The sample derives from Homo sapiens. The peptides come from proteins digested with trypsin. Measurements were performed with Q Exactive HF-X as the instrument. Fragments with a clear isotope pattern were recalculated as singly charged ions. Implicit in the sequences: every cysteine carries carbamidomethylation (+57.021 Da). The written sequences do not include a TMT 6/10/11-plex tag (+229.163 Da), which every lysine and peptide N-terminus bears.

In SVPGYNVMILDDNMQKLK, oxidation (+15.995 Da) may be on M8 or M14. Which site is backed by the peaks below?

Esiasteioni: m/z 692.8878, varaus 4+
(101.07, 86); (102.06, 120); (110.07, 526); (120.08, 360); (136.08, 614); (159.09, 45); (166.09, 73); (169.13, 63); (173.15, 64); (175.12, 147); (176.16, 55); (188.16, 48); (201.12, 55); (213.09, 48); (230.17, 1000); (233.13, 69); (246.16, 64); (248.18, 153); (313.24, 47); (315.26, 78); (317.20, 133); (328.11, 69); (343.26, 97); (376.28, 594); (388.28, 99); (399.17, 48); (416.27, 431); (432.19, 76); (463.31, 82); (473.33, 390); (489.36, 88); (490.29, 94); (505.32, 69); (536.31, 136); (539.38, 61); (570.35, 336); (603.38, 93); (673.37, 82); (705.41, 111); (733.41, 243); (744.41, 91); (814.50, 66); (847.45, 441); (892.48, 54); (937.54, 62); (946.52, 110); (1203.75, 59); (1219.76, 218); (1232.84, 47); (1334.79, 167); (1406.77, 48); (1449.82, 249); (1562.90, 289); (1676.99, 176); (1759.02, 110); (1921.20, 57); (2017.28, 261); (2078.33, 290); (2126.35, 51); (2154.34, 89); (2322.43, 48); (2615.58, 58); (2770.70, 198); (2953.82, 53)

The modification resides on M8; written in full, SVPGYNVM(ox)ILDDNMQKLK. M8, not M14, is consistent with y6 at 1219.76, y8 at 1449.82 and y9 at 1562.90.

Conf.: high
Assignments:
mz,ion
230.17,cleaved tag
136.08,immonium Y
376.28,y1
847.45,b6
416.27,b2
570.35,b4
1562.90,y9
1449.82,y8
733.41,b5
1219.76,y6
1334.79,y7
317.20,b1
705.41,a5
1759.02,y11-CH4SO
946.52,b7
388.28,a2
489.36,y2
101.07,immonium Q
432.19,int PGYN